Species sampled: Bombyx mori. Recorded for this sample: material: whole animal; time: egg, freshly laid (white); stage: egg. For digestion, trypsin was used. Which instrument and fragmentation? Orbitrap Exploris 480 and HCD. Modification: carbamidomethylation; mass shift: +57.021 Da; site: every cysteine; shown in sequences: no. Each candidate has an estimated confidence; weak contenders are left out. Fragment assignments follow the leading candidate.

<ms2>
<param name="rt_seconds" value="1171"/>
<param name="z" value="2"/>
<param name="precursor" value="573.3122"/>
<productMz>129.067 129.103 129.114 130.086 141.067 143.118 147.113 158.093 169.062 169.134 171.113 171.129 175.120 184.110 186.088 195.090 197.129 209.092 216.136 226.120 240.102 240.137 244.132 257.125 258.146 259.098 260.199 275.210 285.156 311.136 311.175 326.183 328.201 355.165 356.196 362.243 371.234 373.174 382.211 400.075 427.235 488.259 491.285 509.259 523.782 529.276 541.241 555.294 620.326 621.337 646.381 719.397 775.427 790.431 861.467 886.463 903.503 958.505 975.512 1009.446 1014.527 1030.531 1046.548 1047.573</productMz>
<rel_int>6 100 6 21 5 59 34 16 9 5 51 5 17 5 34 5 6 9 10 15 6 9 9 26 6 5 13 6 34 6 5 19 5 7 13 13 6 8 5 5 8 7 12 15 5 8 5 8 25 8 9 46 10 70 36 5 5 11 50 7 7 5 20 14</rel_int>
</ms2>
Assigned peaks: y1 +K (147.113), y2 +K (275.210), y3 +S (362.243), y4 +E (491.285), y5 +E (620.326), y6 +V (719.397), y7 +A (790.431), y8 +A (861.467), y9 +N (975.512), y9 2+ (488.259), y10 +A (1046.548), y10 2+ (523.782), b2 +VA (171.113), b3 +N (285.156), b4 +A (356.196), b5 +A (427.235), y1-H2O (129.103), y1-NH3 (130.086), a2 (143.118), a4 (328.201), internal AN-CO (158.093), internal AN (186.088), internal SK (216.136), internal ANA (257.125)
Top hit: VANAAVEESKK (prob. 0.99)
Chemical formula: C48H84N14O18
Matched intensity: 69%
Bonds covered: 10 of 10
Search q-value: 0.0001
Observed mass: 1144.610 Da